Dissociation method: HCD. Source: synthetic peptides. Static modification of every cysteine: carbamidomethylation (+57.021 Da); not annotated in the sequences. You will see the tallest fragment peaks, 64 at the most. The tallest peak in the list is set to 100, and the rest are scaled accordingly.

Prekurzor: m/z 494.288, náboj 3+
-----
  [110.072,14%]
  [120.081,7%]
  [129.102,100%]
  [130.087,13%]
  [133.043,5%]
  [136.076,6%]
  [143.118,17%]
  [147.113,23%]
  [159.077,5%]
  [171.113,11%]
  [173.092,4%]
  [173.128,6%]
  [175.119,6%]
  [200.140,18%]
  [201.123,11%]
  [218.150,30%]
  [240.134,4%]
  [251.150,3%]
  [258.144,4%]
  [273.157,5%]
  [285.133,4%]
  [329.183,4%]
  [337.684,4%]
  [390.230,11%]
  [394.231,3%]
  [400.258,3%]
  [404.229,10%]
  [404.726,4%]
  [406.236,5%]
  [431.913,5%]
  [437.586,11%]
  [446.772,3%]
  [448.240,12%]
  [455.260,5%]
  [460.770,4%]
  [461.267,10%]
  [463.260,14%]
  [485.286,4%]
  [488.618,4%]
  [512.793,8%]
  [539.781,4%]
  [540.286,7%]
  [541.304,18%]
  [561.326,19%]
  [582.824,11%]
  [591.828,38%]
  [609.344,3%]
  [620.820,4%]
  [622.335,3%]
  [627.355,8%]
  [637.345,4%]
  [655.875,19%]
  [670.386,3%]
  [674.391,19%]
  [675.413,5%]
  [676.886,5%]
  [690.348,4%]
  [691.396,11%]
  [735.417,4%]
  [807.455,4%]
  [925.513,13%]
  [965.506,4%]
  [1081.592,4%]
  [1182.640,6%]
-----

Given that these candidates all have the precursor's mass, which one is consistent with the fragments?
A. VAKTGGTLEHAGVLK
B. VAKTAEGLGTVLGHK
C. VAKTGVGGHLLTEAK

Result: C, VAKTGVGGHLLTEAK. The counts of b and y ions that match are 10 for A, 10 for B and 20 for C.

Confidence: 0.99
Identified fragments:
* 110.07 = imm H
* 129.10 = y1-H2O
* 130.09 = y1-NH3
* 143.12 = a2
* 147.11 = y1
* 159.08 = int(TG)
* 171.11 = b2
* 200.14 = y2-H2O
* 201.12 = y2-NH3
* 218.15 = y2
* 240.13 = int(TGV-H2O)
* 251.15 = int(HL)
* 258.14 = int(TGV)
* 329.18 = y3-H2O
* 400.26 = b4
* 404.23 = b9 2+
* 406.24 = y7 2+
* 437.59 = y13 3+
* 448.24 = y4
* 460.77 = b10 2+
* 461.27 = y14 3+
* 463.26 = y9 2+
* 488.62 = precursor-NH3 3+
* 512.79 = y10 2+
* 541.30 = y11 2+
* 561.33 = y5
* 582.82 = y12-H2O 2+
* 591.83 = y12 2+
* 655.88 = y13 2+
* 670.39 = b8
* 691.40 = y14 2+
* 807.46 = b9
* 925.51 = y9
* 1081.59 = y11
* 1182.64 = y12